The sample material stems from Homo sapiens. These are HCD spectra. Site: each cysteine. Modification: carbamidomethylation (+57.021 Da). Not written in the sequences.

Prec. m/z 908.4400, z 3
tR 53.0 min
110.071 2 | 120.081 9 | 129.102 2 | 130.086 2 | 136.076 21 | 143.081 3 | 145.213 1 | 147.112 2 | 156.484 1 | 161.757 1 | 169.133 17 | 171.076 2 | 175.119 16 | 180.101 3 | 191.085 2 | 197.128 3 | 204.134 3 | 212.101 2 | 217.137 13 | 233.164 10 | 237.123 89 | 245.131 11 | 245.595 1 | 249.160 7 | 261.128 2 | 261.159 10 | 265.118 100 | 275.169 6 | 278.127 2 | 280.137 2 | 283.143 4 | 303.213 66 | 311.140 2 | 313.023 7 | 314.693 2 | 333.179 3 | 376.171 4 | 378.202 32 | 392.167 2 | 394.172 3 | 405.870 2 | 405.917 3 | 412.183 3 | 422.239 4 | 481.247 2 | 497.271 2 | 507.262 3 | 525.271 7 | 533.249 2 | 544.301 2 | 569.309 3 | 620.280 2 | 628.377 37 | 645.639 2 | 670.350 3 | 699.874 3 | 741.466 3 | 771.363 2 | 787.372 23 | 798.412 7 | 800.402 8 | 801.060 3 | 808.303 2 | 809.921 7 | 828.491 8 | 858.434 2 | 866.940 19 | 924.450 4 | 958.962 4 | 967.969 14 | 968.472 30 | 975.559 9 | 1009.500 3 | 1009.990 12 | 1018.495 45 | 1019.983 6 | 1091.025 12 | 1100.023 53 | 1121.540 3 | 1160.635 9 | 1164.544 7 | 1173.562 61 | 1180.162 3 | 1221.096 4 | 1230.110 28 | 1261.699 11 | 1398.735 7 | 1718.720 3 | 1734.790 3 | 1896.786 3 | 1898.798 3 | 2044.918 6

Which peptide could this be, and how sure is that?
TYIFYTSDNGYHTGQFSLPIDKR 0.99

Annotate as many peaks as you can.
110.071 -> Imm-H; 120.081 -> Imm-F; 136.076 -> Imm-Y; 175.119 -> y1+; 233.164 -> internal-IF-CO; 237.123 -> a2+; 261.159 -> internal-IF; 265.118 -> b2+; 283.143 -> internal-FY-CO; 303.213 -> y2+; 311.140 -> internal-FY; 314.693 -> y5++; 378.202 -> b3+; 394.172 -> internal-FYT-H2O; 412.183 -> internal-FYT; 497.271 -> a4+; 507.262 -> b4-H2O+; 525.271 -> b4+; 628.377 -> y5+; 699.874 -> y12++; 741.466 -> y6+; 771.363 -> b6-H2O+; 809.921 -> y14++; 828.491 -> y7+; 858.434 -> y15-NH3++; 866.940 -> y15++; 924.450 -> y16++; 958.962 -> y17-H2O++; 967.969 -> y17++; 968.472 -> y17++ M+1; 975.559 -> y8+; 1009.500 -> y18-H2O++; 1009.990 -> y18-NH3++; 1018.495 -> y18++; 1091.025 -> y19-H2O++; 1100.023 -> y19++; 1160.635 -> y10+; 1164.544 -> y20-H2O++; 1173.562 -> y20++; 1221.096 -> y21-H2O++; 1230.110 -> y21++; 1261.699 -> y11+; 1398.735 -> y12+

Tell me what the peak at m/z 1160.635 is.
m/z 1160.635, ion y10+, the last 10 residues (GQFSLPIDKR), charge 1+.

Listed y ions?
y1, y2, y5, y6, y7, y8, y10, y11, y12, y14, y15, y16, y17, y18, y19, y20 and y21.

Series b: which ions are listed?
b2, b3 and b4.

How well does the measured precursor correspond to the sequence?
Error in ppm: -1.7 (calculated m/z 908.4415).